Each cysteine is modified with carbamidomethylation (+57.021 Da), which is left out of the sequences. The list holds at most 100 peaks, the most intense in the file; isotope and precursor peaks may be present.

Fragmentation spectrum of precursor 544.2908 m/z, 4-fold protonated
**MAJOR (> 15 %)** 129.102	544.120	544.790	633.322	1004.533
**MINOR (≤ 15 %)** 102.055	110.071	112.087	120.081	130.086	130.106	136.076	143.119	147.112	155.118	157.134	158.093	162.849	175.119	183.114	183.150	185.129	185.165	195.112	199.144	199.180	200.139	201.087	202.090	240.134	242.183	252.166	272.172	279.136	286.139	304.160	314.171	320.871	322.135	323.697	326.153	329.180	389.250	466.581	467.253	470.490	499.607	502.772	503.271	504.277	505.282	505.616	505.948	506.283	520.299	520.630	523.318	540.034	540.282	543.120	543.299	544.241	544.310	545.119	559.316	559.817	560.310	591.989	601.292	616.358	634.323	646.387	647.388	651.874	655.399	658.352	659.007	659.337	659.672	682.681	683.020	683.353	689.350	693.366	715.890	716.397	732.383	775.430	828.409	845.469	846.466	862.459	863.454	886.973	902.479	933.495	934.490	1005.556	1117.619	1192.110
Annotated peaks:
y1+ +R	175.119
y3+ +TL	389.250
y4+ +D	504.277
y5+ +E	633.322
y6+ +V	732.383
y7+ +L	845.469
y15++	886.973
y17+++ +SD	659.007
y18+++ +A	682.681
b2+ +KA	200.139
y1-NH3+	158.093
b2-NH3+	183.114
precursor-NH3++++	540.034
immonium E	102.055
immonium R-NH3	112.087
precursor-NH3++++ 13C	540.282
y5+ 13C	634.323
y17+++ 13C	659.337
y17+++ 13C2	659.672
y18+++ 13C	683.020
y18+++ 13C2	683.353
y7+ 13C	846.466
Assignment: KASDSELERQKGLVEDTLR, 0.99
PTMs: none
Chemical formula: C90H156N28O34
Precursor error: +0.1 ppm
Intensity explained: 24%
Backbone bonds with an ion: 9 of 18
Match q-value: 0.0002
Observed mass: 2173.134 Da
Order not shown by the fragments: S3-D4, S5-G12, T17-L18

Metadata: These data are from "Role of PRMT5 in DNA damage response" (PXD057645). Sample organism: Homo sapiens. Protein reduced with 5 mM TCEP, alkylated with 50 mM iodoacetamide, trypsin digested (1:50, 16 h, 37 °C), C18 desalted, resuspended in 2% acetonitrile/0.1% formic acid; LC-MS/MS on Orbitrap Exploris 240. Experimental condition: treatment: untreated. Proteins were proteolysed with trypsin. Instrument used: Orbitrap Exploris 240. Fragmentation used: HCD.